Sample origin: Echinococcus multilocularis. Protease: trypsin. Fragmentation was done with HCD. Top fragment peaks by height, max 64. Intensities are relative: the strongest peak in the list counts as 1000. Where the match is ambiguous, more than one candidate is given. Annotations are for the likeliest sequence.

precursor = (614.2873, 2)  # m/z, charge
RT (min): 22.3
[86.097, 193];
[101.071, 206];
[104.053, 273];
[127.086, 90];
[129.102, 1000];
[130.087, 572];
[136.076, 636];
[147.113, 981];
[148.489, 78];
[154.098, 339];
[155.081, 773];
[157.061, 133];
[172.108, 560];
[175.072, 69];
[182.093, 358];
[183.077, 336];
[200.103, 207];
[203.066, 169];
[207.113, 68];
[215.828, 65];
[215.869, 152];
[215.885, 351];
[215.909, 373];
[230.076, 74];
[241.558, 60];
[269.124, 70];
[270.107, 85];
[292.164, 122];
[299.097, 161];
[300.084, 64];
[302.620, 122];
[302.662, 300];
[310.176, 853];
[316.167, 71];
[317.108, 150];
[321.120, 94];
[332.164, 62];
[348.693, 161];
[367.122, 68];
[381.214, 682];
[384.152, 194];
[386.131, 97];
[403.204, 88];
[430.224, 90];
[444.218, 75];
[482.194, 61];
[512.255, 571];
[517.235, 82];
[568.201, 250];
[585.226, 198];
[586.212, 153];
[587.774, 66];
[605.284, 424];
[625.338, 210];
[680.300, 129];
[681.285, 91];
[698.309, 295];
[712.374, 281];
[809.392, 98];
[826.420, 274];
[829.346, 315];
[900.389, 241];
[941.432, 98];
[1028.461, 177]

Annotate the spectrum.
147.113 y1, 310.176 y2, 381.214 y3, 512.255 y4, 625.338 y5, 712.374 y6, 826.420 y7, 941.432 y8, 1028.461 y9, 200.103 b2, 129.102 y1-H2O, 130.087 y1-NH3, 292.164 y2-H2O, 809.392 y7-NH3, 182.093 b2-H2O, 183.077 b2-NH3, 269.124 b3-H2O, 270.107 b3-NH3, 384.152 b4-H2O, 585.226 b6-H2O, 586.212 b6-NH3, 698.309 b7-H2O, 829.346 b8-H2O, 900.389 b9-H2O, 101.071 a1, 172.108 a2, 605.284 precursor-H2O(2+), 175.072 int(SD-CO), 203.066 int(SD), 230.076 int(DN), 299.097 int(SDN-H2O), 316.167 int(LMA), 317.108 int(SDN), 332.164 int(SLM), 403.204 int(SLMA), 86.097 immonium L/I, 104.053 immonium M, 136.076 immonium Y

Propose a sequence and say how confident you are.
QASDNSLMAYK, probability 99%

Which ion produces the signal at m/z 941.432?
m/z: 941.432 | Ion: y8 | Description: the last 8 residues (DNSLMAYK), charge 1+